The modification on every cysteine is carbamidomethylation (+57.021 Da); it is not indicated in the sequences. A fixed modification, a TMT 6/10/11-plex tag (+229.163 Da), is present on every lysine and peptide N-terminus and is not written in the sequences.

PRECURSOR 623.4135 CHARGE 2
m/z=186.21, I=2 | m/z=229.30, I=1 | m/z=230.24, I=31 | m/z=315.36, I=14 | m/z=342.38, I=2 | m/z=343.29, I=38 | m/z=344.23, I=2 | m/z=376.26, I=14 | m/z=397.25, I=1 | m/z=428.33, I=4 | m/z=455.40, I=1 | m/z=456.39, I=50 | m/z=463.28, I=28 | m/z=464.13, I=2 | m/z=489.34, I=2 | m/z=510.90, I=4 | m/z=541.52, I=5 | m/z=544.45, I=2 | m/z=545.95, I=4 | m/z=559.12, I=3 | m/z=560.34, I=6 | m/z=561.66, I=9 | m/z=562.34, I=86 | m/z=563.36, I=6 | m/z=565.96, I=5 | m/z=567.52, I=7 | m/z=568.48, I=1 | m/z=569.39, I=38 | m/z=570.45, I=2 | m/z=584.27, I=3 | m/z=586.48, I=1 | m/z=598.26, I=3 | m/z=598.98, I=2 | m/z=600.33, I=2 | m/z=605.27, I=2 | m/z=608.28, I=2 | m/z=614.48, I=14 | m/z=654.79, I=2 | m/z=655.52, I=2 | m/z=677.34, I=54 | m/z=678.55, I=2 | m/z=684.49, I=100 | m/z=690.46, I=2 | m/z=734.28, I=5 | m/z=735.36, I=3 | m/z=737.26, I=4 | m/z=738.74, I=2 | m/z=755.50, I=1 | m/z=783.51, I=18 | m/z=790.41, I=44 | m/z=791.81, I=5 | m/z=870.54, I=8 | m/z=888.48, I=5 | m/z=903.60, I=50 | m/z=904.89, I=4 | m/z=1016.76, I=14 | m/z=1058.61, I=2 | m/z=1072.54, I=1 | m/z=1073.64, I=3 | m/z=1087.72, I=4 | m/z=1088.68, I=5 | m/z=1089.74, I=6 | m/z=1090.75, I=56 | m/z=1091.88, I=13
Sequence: LLIDVSK (confidence 99%)
Mass error: +1.2 ppm; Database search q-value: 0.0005; Neutral mass: 1244.812 Da; Stretches of unproven order: none
Explained peaks: y1 = 376.26; y2 = 463.28; y3 = 562.34; y4 = 677.34; y5 = 790.41; y6 = 903.60; b1 = 343.29; b2 = 456.39; b3 = 569.39; b4 = 684.49; b5 = 783.51; b6 = 870.54; y3-H2O = 544.45; a1 = 315.36; a2 = 428.33; a3 = 541.52; parent-H2O²⁺ = 614.48; y2 isotope = 464.13; y3 isotope = 563.36; b3 isotope = 570.45

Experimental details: Species sampled: Paratrimastix pyriformis. Sample conditions: material: cells; tmt channels: differential centrifugation subcellular fractions (LOPIT). Protease for the digest: trypsin. The spectra come from Orbitrap Fusion, and fragmentation was by CID. Low-resolution MS/MS; allow 0.5 m/z on fragment masses.